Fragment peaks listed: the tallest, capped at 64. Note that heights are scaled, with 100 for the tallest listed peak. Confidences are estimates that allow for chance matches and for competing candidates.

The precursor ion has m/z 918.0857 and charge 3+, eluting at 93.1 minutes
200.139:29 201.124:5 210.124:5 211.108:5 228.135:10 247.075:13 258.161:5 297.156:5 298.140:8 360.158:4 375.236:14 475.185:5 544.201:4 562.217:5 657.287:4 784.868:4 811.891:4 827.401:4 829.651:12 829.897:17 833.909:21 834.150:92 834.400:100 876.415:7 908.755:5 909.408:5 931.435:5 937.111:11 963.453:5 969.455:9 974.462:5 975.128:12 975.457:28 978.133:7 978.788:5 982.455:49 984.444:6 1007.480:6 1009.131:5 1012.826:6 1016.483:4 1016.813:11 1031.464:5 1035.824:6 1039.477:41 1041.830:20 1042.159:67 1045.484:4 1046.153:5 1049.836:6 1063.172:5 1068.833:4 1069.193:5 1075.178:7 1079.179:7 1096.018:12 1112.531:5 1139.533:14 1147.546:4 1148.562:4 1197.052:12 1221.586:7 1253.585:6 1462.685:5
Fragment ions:
m/z 375.236: y3
m/z 811.891: y13^2
m/z 876.415: y14^2
m/z 982.455: y16^2
m/z 1039.477: y17^2
m/z 1096.018: y18^2
m/z 1139.533: y19^2
m/z 1197.052: y20^2
m/z 1253.585: y21^2
m/z 247.075: b2
m/z 360.158: b3
m/z 475.185: b4
m/z 562.217: b5
m/z 544.201: b5-18
m/z 657.287: b6-18
Peptide matches:
#1 MDLDSINPDETEEEFQNRVN[Deamidated]SIR (confidence 0.45)
#2 MDLDSINPDETEEEFQN[Deamidated]RVNSIR (confidence 0.25)
#3 MDLDSINPDETEEEFQ[Deamidated]NRVNSIR (confidence 0.15)
Protein match: 5'-3' exoribonuclease 1 (XRN1, P22147) | Precursor neutral mass: 2751.235 Da

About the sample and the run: Species sampled: Saccharomyces cerevisiae. The study asks how nucleocytoplasmic shuttling of the yeast mRNA decay factor Xrn1, imported by the karyopherin Kap120 through two nuclear localization sequences, controls mRNA synthesis and decay. Proteomics runs profile the interactome of FLAG-tagged Xrn1 purified from yeast. Conditions of this sample: treatment: anti-FLAG pull-down (bait Xrn1-FLAG); extract: SDS-PAGE in-gel tryptic digest. Protease: trypsin. Measured on Q Exactive (HCD).